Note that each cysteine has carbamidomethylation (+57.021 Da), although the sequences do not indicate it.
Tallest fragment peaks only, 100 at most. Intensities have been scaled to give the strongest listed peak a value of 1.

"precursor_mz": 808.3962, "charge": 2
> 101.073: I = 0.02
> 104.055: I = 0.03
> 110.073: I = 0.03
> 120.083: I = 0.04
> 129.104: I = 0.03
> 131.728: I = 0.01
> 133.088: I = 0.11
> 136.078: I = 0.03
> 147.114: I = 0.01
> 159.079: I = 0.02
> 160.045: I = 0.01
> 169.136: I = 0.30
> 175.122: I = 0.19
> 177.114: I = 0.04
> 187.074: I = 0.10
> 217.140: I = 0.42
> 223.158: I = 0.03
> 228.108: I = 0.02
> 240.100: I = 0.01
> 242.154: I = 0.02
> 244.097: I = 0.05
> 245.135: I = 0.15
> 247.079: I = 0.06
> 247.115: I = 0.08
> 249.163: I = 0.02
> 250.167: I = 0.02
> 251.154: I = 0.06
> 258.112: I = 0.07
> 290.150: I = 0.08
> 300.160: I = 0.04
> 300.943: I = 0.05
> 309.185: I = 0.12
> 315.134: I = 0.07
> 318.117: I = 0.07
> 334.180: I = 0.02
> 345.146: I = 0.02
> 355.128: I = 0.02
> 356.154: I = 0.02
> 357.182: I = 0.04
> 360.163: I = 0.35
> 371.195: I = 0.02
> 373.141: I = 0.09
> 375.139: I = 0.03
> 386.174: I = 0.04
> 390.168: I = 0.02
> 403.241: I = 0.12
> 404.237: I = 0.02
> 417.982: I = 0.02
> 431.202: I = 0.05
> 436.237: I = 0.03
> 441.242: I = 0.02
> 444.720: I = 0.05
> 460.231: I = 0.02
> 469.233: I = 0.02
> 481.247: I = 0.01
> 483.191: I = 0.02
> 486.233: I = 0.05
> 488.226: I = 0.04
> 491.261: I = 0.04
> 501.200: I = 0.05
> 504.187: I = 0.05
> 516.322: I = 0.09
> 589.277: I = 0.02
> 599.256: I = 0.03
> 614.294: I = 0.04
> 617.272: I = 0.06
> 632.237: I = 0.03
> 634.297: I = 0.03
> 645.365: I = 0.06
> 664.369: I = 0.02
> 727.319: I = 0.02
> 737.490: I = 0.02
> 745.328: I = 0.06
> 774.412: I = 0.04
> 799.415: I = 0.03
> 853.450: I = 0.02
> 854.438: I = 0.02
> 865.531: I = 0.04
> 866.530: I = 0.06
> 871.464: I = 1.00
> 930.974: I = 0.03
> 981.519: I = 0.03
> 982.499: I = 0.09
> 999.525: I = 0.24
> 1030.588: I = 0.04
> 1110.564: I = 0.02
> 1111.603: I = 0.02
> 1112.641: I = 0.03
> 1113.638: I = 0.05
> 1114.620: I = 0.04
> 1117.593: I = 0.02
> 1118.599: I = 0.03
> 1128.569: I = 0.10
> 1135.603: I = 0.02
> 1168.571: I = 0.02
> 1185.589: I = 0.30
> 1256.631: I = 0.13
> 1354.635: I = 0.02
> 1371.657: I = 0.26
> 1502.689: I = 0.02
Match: LMDAGEQPEEILDR, 0.99
Molecular formula: C67H110N18O26S
Precursor error: +13.6 ppm
Matched intensity: 69%
Organism: Carnobacterium divergens
Neutral mass: 1614.778 Da
Order taken from the database: none
Peak labels: y1 at 175.122, y2 at 290.150, y4 at 516.322, y5 at 645.365, y6 at 774.412, y7 at 871.464, y7++ at 436.237, y8 at 999.525, y9 at 1128.569, y10 at 1185.589, y11 at 1256.631, y12 at 1371.657, y13 at 1502.689, b2 at 245.135, b3 at 360.163, b4 at 431.202, b5 at 488.226, b6 at 617.272, b7 at 745.328, y7-H2O at 853.450, y7-NH3 at 854.438, y8-H2O at 981.519, y8-NH3 at 982.499, y8-H2O++ at 491.261, y9-H2O at 1110.564, y10-NH3 at 1168.571, y12-NH3 at 1354.635, b6-H2O at 599.256, b7-H2O at 727.319, a2 at 217.140, a5 at 460.231, a6 at 589.277, internal-DA-CO at 159.079, internal-DA at 187.074, internal-EQ-H2O at 240.100, internal-DAG at 244.097, internal-MD at 247.079, internal-EQ at 258.112, internal-GEQ at 315.134, internal-MDA at 318.117, internal-DAGE at 373.141, internal-MDAG at 375.139, internal-AGEQ at 386.174, internal-PEEI at 469.233, imm Q at 101.073, imm M at 104.055

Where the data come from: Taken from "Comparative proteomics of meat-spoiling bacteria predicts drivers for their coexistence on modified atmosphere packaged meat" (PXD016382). Sample conditions: material: bacterial cells; medium: meat simulation medium; time: exponential growth phase. Proteins were cut into peptides with trypsin. For these measurements the instrument was Q Exactive HF-X and fragmentation was done by HCD.